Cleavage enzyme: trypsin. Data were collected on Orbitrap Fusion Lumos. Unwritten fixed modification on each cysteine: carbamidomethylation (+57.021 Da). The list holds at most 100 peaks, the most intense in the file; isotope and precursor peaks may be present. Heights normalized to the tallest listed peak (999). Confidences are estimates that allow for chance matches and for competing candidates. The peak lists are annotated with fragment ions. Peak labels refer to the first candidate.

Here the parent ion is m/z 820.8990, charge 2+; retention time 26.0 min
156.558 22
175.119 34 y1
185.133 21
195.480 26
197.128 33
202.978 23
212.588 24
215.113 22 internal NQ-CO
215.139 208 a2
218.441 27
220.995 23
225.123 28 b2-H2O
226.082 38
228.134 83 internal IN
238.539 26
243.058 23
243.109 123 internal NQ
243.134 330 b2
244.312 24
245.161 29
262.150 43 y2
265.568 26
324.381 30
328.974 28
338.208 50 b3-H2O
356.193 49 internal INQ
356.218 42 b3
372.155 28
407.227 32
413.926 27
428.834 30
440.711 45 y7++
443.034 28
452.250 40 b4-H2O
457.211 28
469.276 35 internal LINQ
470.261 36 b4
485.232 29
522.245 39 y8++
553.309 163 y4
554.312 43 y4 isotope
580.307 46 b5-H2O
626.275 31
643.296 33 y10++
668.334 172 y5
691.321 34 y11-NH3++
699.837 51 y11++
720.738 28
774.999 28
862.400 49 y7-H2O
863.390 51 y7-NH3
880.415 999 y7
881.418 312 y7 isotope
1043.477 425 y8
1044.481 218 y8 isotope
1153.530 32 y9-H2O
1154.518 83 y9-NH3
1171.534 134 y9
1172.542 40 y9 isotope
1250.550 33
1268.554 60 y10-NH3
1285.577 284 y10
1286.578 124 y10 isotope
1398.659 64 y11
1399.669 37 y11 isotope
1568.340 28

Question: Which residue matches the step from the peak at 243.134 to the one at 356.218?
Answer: A gap of 113.084 fits leucine or isoleucine (L/I), residue mass 113.084.

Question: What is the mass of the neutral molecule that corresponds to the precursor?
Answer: Subtract 1.00728 from the m/z and multiply the result by 2: 1639.783 Da.

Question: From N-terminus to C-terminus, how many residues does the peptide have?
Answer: 13 amino acid residues.

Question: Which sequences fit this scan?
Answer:
  ELINQYPDDYKSR | firm

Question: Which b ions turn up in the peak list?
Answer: b2, b3 and b4.

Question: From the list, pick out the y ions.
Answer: y1, y2, y4, y5, y7, y8, y9, y10 and y11.

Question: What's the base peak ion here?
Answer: The ion y7 accounts for m/z 880.415: the last 7 residues (PDDYKSR), charge 1+.

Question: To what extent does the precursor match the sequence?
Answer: Since the calculated m/z is 820.8994, the error works out to -0.5 ppm.